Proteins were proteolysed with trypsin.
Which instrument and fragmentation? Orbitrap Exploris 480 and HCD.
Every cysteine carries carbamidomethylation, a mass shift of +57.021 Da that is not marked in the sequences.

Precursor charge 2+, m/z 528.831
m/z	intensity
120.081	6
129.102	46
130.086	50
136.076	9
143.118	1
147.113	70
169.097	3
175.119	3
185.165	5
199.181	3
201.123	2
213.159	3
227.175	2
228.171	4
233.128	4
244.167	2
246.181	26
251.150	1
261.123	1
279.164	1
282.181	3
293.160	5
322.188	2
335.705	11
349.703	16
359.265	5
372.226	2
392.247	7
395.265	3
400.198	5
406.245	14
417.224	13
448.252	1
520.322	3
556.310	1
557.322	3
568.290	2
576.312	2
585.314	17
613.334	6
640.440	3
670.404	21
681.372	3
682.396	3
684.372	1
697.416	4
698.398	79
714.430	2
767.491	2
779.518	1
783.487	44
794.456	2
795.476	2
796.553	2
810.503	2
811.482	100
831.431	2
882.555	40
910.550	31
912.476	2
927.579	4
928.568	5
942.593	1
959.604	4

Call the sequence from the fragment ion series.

A precursor at m/z 528.831 with charge 2+ means a neutral mass of 1055.647 Da.

y ions in order from the C-terminus, measured from water plus a proton (19.018):
y1 147.113: +128.095 = K
y2 246.181: +99.068 = V
y3 359.265: +113.084 = L/I
y ion 640.440: +281.175 = an open gap
y ion 959.604: +319.164 = possibly R + Y (order not shown)
MH+ exceeds the last y ion by 97.05, corresponding to P

b series, read from the N-terminus, beginning at a proton (1.007):
b2 261.123: +260.116 = possibly L/I + M(+15.99), or P + Y (order not shown)
b3 417.224: +156.101 = R
b5 585.314: +168.090 = possibly A + P (order not shown)
b6 698.398: +113.084 = L/I
b7 811.482: +113.084 = L/I
b8 910.550: +99.068 = V
End of the b ladder to MH+ - H2O: 128.09 = K

Joining the ladders at b 261.123 and y 959.604: 163.07 = Y

The steps fix PYR[168.090]LLVK, where a mass stands for residues that they leave open. Mass does not tell L from I, so L stands for either.

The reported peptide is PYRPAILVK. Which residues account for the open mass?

PA accounts for the 168.090 gap (calc. 168.090).
Its calculated mass is 1055.649 Da, and the precursor gives 1055.647.

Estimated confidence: 99%
Matched peaks: 129.102 [y1-H2O] | 130.086 [y1-NH3] | 136.076 [imm Y] | 147.113 [y1] | 169.097 [int PA] | 185.165 [int LV-CO] | 199.181 [int IL-CO] | 213.159 [int LV] | 227.175 [int IL] | 228.171 [y2-H2O] | 233.128 [a2] | 246.181 [y2] | 261.123 [b2] | 282.181 [int PAI] | 293.160 [b5(2+)] | 349.703 [b6(2+)] | 359.265 [y3] | 395.265 [int PAIL] | 400.198 [b3-NH3] | 406.245 [b7(2+)] | 417.224 [b3] | 520.322 [prec-NH3(2+)] | 557.322 [a5] | 568.290 [b5-NH3] | 585.314 [b5] | 640.440 [y6] | 670.404 [a6] | 681.372 [b6-NH3] | 698.398 [b6] | 779.518 [y7-NH3] | 783.487 [a7] | 794.456 [b7-NH3] | 811.482 [b7] | 882.555 [a8] | 910.550 [b8] | 959.604 [y8]